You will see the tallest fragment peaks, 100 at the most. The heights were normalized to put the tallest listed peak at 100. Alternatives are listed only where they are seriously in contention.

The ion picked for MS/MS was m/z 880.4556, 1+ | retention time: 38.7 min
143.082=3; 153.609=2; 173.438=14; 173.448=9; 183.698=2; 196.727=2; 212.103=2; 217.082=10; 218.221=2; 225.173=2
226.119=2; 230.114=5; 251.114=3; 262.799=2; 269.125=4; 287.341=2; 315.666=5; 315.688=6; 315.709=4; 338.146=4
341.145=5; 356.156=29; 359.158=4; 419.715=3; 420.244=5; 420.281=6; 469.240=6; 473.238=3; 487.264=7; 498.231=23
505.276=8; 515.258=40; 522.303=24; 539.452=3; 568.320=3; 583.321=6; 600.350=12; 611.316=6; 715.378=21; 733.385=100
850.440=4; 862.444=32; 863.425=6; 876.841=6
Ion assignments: 522.303 y4; 143.082 b2; 230.114 b3; 359.158 b4; 515.258 b5; 715.378 b7; 505.276 y4-NH3; 341.145 b4-H2O; 498.231 b5-NH3; 611.316 b6-NH3; 487.264 a5; 862.444 parent-H2O; 863.425 parent-NH3
Call: AASERLSF [95%]
Chemical formula: C38H61N11O13 | Precursor error: +3.7 ppm | Explained intensity: 41% | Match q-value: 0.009 | Protein: Obscurin-like protein 1 (OBSL1, O75147) | Position in protein: 53-60 | Taxon: Homo sapiens

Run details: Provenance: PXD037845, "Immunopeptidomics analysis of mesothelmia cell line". This sample is of Homo sapiens origin. Which protease was used? None; the peptides were measured undigested. The experiment used Orbitrap Fusion as its mass spectrometer.